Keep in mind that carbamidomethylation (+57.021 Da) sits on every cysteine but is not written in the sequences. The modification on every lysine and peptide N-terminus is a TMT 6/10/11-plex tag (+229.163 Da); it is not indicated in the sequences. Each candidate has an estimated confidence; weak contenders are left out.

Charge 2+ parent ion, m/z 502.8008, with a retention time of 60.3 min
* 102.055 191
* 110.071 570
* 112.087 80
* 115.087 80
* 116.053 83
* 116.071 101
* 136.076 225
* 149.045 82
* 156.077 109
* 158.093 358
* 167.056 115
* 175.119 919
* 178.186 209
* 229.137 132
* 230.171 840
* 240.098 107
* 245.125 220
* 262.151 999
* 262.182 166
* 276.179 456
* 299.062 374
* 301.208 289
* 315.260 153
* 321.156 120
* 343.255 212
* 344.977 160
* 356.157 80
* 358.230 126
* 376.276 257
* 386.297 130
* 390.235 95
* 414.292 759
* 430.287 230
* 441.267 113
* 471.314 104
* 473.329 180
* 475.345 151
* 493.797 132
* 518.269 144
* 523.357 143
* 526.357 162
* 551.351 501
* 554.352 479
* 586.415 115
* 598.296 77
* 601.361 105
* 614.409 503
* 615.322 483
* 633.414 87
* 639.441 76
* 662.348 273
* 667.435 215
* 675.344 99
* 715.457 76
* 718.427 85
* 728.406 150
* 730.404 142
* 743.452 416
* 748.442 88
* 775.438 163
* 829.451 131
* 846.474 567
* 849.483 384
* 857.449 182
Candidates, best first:
1) LSALESR	0.45
2) ISALESR	0.45
Mass alone cannot separate the I and L versions.
Observed mass: 1003.587 Da
Annotated peaks (best match):
m/z 102.055: E immonium
m/z 112.087: R-NH3 immonium
m/z 158.093: y1-NH3
m/z 175.119: y1
m/z 230.171: tag ion
m/z 245.125: y2-NH3
m/z 262.151: y2
m/z 315.260: a1
m/z 343.255: b1
m/z 430.287: b2
m/z 473.329: a3
m/z 493.797: p-H2O++
m/z 586.415: a4
m/z 614.409: b4
m/z 662.348: y6
m/z 715.457: a5
m/z 743.452: b5

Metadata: In terms of species, the sample is from Homo sapiens. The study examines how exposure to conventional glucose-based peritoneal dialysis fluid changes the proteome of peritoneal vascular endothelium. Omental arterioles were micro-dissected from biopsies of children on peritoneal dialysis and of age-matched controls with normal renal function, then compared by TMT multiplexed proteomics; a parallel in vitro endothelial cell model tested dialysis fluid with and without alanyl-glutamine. Protease used: trypsin. Mass spectrometer Q Exactive, fragmentation HCD.